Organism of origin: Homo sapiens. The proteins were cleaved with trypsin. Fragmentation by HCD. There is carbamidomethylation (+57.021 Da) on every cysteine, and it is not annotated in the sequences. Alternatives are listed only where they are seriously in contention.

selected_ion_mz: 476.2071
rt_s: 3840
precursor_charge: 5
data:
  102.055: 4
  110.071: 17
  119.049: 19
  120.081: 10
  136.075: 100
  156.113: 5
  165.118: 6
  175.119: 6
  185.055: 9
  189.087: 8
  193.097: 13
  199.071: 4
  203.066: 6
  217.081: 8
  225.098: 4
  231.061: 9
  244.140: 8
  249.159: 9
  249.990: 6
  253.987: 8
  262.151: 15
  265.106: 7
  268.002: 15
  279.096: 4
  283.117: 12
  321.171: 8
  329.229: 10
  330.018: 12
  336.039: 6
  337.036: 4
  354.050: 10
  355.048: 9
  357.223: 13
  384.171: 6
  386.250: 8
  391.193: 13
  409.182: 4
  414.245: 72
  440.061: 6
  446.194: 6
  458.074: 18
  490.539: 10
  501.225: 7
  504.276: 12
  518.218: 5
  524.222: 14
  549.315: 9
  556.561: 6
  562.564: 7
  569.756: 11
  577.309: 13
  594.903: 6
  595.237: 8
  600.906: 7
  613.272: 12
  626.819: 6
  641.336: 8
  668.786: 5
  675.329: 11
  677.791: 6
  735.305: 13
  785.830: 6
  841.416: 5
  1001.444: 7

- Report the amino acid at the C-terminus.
  Arginine [R].

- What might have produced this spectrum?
  RSIGYDDTDESHCAEHIESR (firm)

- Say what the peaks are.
  102.055 = Imm-E; 110.071 = Imm-H; 136.075 = Imm-Y; 175.119 = y_1; 189.087 = int(DT-CO); 199.071 = int(DT-H2O); 203.066 = int(DD-CO); 217.081 = int(DT); 225.098 = int(SH); 231.061 = int(DD); 244.140 = b_2; 262.151 = y_2; 279.096 = int(YD); 321.171 = y_5++; 329.229 = a_3; 357.223 = b_3; 386.250 = a_4; 391.193 = y_3; 409.182 = y_10+++; 414.245 = b_4; 446.194 = b_8-NH3++; 490.539 = y_12+++; 501.225 = y_8++; 504.276 = y_4; 524.222 = y_13+++; 549.315 = a_5; 562.564 = y_14+++; 569.756 = y_9++; 577.309 = b_5; 600.906 = y_15+++; 613.272 = y_10++; 641.336 = y_5; 668.786 = y_11-H2O++; 677.791 = y_11++; 735.305 = y_12++; 785.830 = y_13++; 841.416 = y_7; 1001.444 = y_8

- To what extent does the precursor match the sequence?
  The calculated value is m/z 476.2080, and the resulting error is -1.9 ppm.

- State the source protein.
  Perilipin-2 (PLIN2, Q99541), residues 290 to 309.